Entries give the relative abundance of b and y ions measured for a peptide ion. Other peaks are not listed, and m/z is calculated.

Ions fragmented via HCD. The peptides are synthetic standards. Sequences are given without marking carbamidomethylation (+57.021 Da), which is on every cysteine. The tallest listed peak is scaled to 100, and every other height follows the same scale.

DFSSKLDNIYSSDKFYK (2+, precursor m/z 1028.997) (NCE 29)
147.113[7][y1] 263.103[23][b2] 310.176[30][y2] 350.135[12][b3] 437.167[7][b4]
457.245[34][y3] 565.262[14][b5] 585.340[33][y4] 678.346[32][b6] 700.366[8][y5]
746.870[2][y12 2+] 787.398[14][y6] 793.373[32][b7] 810.917[20][y13 2+] 854.433[22][y14 2+]
874.430[52][y7] 897.949[40][y15 2+] 907.416[11][b8] 955.944[19][b16 2+] 971.483[47][y16 2+]
1020.500[100][b9] 1037.494[57][y8] 1150.578[15][y9] 1183.563[13][b10] 1264.621[28][y10]
1270.595[4][b11] 1357.627[3][b12] 1379.648[41][y11] 1472.654[12][b13] 1492.732[37][y12]
1600.749[7][b14] 1620.827[4][y13] 1707.859[3][y14] 1747.817[4][b15]

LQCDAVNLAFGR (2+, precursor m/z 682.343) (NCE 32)
175.119[5][y1] 232.140[10][y2] 242.150[39][b2] 379.209[11][y3] 402.181[5][b3]
450.246[18][y4] 517.208[3][b4] 563.330[10][y5] 588.245[2][b5] 625.801[1][y11 2+]
677.373[36][y6] 776.441[23][y7] 847.478[27][y8] 962.505[31][y9] 1122.536[100][y10]
1250.595[2][y11]

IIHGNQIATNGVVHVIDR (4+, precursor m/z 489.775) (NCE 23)
175.119[3][y1] 320.182[1][y5 2+] 332.182[15][b6 2+] 364.234[2][b3] 369.716[2][y6 2+]
370.540[3][y10 3+] 388.724[9][b7 2+] 394.219[3][y11 3+] 403.230[2][y3] 424.243[3][b8 2+]
447.761[8][y8 2+] 474.767[1][b9 2+] 502.298[3][y4] 504.783[17][y9 2+] 535.299[3][b5]
555.307[53][y10 2+] 556.318[7][b16 3+] 560.299[1][b11 2+] 577.308[2][y16 3+] 590.825[100][y11 2+]
639.357[8][y5] 647.367[8][y12 2+] 663.357[46][b6] 738.426[9][y6] 776.441[5][b7]
777.431[2][b15 2+] 847.478[2][b8] 894.516[2][y8] 1008.559[1][y9]

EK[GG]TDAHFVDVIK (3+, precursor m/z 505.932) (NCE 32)
147.113[100][y1] 260.197[32][y2] 359.265[31][y3] 360.718[2][y6 2+] 372.188[8][b2]
398.683[5][b6 2+] 429.248[36][y7 2+] 464.766[68][y8 2+] 472.217[3][b7 2+] 473.235[2][b3]
474.292[19][y4] 521.751[2][b8 2+] 522.280[19][y9 2+] 572.803[59][y10 2+] 573.361[26][y5]
579.265[16][b9 2+] 588.262[3][b4] 628.799[3][b10 2+] 659.299[3][b5] 693.872[3][y11 2+]
720.429[70][y6] 796.358[4][b6] 857.488[8][y7] 928.525[3][y8] 1043.552[3][y9]
1144.600[3][y10] 1157.522[4][b9] 1256.591[4][b10]

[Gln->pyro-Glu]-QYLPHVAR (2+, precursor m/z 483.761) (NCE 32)
175.119[6][y1] 241.645[21][y4 2+] 246.156[14][y2] 275.103[3][b2] 290.172[100][y5 2+]
345.224[24][y3] 346.714[5][y6 2+] 388.187[2][b3] 482.283[25][y4] 579.336[84][y5]
622.298[6][b5] 692.420[3][y6] 721.367[2][b6]

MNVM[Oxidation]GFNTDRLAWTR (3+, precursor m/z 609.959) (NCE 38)
175.119[46][y1] 246.091[65][b2] 276.167[9][y2] 345.159[11][b3] 401.738[51][y6 2+]
459.251[9][y7 2+] 462.246[12][y3] 509.775[6][y8 2+] 533.283[17][y4] 566.797[15][y9 2+]
640.331[17][y10 2+] 646.367[16][y5] 668.841[100][y11 2+] 742.359[27][y12 2+] 791.893[7][y13 2+]
802.468[4][y6] 848.915[4][y14 2+]

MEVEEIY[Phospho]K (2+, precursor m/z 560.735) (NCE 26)
147.113[10][y1] 261.090[90][b2] 360.159[15][b3] 390.142[19][y2] 430.694[10][y6 2+]
489.201[4][b4] 495.215[1][y7 2+] 503.227[16][y3] 618.244[1][b5] 632.269[17][y4]
761.312[44][y5] 860.380[100][y6] 989.423[21][y7]

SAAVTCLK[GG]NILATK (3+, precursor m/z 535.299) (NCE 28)
147.113[8][y1] 159.076[66][b2] 230.114[35][b3] 248.160[18][y2] 319.198[31][y3]
329.182[7][b4] 430.230[2][b5] 432.282[24][y4] 451.277[7][y7 2+] 507.819[6][y8 2+]
530.266[1][b9 2+] 545.366[8][y5] 587.834[29][y9 2+] 590.260[1][b6] 638.358[100][y10 2+]
659.409[28][y6] 687.892[36][y11 2+] 703.344[1][b7] 723.411[88][y12 2+] 758.929[8][y13 2+]
901.547[15][y7] 1014.631[10][y8] 1059.525[1][b9] 1174.661[5][y9] 1275.709[6][y10]

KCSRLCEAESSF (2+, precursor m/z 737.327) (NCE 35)
166.086[100][y1] 253.118[82][y2] 289.133[8][b2] 340.150[10][y3] 376.165[2][b3]
403.194[7][b6 2+] 467.715[28][b7 2+] 469.193[2][y4] 503.234[57][b8 2+] 532.266[13][b4]
549.748[2][y9 2+] 567.755[66][b9 2+] 593.264[5][y10 2+] 611.271[40][b10 2+] 645.350[7][b5]
654.787[13][b11 2+] 805.381[6][b6] 934.423[31][b7] 1005.460[24][b8] 1098.488[1][y9]
1134.503[42][b9] 1185.521[13][y10] 1221.535[8][b10] 1308.567[3][b11] 1345.551[14][y11]